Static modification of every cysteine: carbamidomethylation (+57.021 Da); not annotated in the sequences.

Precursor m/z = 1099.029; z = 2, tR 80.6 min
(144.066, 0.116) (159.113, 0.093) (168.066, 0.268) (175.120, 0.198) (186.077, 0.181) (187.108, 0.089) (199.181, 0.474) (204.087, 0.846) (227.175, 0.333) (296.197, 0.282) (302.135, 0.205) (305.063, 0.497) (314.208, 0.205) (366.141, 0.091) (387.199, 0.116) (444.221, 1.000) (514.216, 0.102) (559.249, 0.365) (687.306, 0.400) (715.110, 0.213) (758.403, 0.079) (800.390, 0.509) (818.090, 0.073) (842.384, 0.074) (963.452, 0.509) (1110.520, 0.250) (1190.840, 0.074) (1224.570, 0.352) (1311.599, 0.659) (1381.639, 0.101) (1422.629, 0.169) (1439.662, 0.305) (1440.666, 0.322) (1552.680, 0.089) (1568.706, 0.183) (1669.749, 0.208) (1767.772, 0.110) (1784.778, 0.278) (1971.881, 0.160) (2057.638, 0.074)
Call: LISVDTEQSNFYLQN(deam)GPDR
Confidence in the match: high
PTMs: deamidation on N15; Calculated mass: 2196.0335 Da; Intensity explained: 71%; Bonds covered: 16 of 18; Protein match: Ceruloplasmin (Cp, Q61147); Position in protein: 44-62; Protein's organism: Mus musculus; Precursor neutral mass: 2196.043 Da
Peak annotations:
444.221 y(4)
1311.599 y(11)
800.390 y(7)
963.452 y(8)
199.181 a(2)
687.306 y(6)
559.249 y(5)
1224.570 y(10)
227.175 b(2)
1440.666 y(12) iso1
1439.662 y(12)
296.197 b(3)-18
1784.778 y(15)
1110.520 y(9)
1669.749 y(14)
314.208 b(3)
302.135 internal-SVD
175.120 y(1)
1568.706 y(13)
1422.629 y(12)-17
387.199 y(3)
159.113 internal-SV-28
187.108 internal-SV
758.403 b(7)

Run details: Sample source (organism): Mus musculus. Protease: trypsin. Mass spectrometer Q Exactive HF, fragmentation HCD.